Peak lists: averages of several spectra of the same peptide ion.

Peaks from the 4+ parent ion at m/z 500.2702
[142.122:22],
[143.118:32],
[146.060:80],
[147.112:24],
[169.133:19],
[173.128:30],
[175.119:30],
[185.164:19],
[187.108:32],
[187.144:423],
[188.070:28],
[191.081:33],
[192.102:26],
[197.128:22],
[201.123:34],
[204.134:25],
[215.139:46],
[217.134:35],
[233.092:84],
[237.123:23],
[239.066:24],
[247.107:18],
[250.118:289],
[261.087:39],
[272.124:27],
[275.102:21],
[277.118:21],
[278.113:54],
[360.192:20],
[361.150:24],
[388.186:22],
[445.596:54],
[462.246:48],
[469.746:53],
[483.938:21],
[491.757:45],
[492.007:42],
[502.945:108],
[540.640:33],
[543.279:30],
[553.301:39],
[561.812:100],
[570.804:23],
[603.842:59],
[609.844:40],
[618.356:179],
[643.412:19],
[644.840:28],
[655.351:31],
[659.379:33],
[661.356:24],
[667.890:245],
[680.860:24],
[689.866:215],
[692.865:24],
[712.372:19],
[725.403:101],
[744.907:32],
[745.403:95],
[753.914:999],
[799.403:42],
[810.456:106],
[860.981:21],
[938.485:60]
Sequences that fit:
#1 NYTIGDVIARYQRMLGK [0.99]
Modified residues: none; Molecular formula: C88H144N26O25S; Cleavages seen: 9 of 16; Protein match: Leucine--tRNA ligase (leuS, P07813); Taxon: Escherichia coli
Ion assignments: {"y(13)++": 753.91, "TI-CO internal": 187.14, "a(2)": 250.12, "y(11)++": 667.89, "y(10)++": 618.36, "y(13)+++": 502.95, "y(14)++": 810.46, "y(12)++": 725.40, "y(9)++": 561.81, "y(13)-NH3++": 745.40, "y(11)+++": 445.60, "b(2)": 278.11, "TI internal": 215.14, "y(10)-NH3++": 609.84, "b(2)-NH3": 261.09, "y(9)-NH3++": 553.30, "y(11)-NH3++": 659.38, "y(14)+++": 540.64, "y(2)-NH3": 187.11, "y(13)-H2O++": 744.91, "GDV internal": 272.12, "y(2)": 204.13, "b(3)-H2O": 361.15, "y(1)": 147.11, "TI-H2O internal": 197.13, "y(12)+++": 483.94, "y(15)++": 860.98}

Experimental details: Sample from Escherichia coli. The fragmentation method was HCD.